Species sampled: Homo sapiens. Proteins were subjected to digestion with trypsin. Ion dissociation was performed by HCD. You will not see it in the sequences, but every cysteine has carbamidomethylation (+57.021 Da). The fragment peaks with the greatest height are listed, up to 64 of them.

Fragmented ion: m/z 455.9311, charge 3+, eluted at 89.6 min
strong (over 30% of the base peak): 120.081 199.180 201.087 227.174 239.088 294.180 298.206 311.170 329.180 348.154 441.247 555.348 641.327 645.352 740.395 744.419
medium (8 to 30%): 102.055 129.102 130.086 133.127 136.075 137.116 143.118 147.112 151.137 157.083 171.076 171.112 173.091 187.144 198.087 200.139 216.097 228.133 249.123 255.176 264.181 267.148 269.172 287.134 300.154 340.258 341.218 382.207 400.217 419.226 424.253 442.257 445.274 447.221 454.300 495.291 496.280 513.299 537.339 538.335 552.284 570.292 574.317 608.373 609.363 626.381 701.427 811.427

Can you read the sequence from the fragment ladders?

The 3+ precursor at m/z 455.9311 corresponds to a neutral mass of 1364.771 Da.

Here is the y series, read from the C-terminus and starting from water plus a proton (19.018):
y1 147.112: +128.094 = K
y2 294.180: +147.068 = F
y3 441.247: +147.067 = F
y4 570.292: +129.045 = E
y5 641.327: +71.035 = A
y6 740.395: +99.068 = V
y7 811.427: +71.032 = A
Last y -> MH+ (whole peptide): 554.35 = a gap, left open

From the N-terminus, the b series, with one proton (1.007) as its origin:
b2 227.174: +226.167 = a gap consistent with L/I + L/I
b3 340.258: +113.084 = L/I
b4 454.300: +114.042 = N
b5 555.348: +101.048 = T
b6 626.381: +71.033 = A

That gives [gap 226.167]LNTAVAEFFK; these steps do not settle the rest. Mass does not tell L from I, so L stands for either.

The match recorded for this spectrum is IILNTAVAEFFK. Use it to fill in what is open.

- II: calculated 226.168, observed 226.167
Total: 1364.770 Da calculated, 1364.771 Da from the precursor.

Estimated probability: 99%
What each peak is:
m/z 147.112: y1
m/z 294.180: y2
m/z 441.247: y3
m/z 570.292: y4
m/z 641.327: y5
m/z 740.395: y6
m/z 811.427: y7
m/z 227.174: b2
m/z 340.258: b3
m/z 454.300: b4
m/z 555.348: b5
m/z 626.381: b6
m/z 129.102: y1-H2O
m/z 130.086: y1-NH3
m/z 552.284: y4-H2O
m/z 537.339: b5-H2O
m/z 608.373: b6-H2O
m/z 609.363: b6-NH3
m/z 199.180: a2
m/z 143.118: internal-AV-CO
m/z 171.112: internal-AV
m/z 173.091: internal-TA
m/z 198.087: internal-NT-H2O
m/z 200.139: internal-LN-CO
m/z 201.087: internal-AE
m/z 216.097: internal-NT
m/z 228.133: internal-LN
m/z 287.134: internal-NTA
m/z 300.154: internal-VAE
m/z 311.170: internal-LNT-H2O
m/z 329.180: internal-LNT
m/z 341.218: internal-ILN
m/z 348.154: internal-AEF
m/z 400.217: internal-LNTA
m/z 447.221: internal-VAEF
m/z 102.055: imm. E
m/z 120.081: imm. F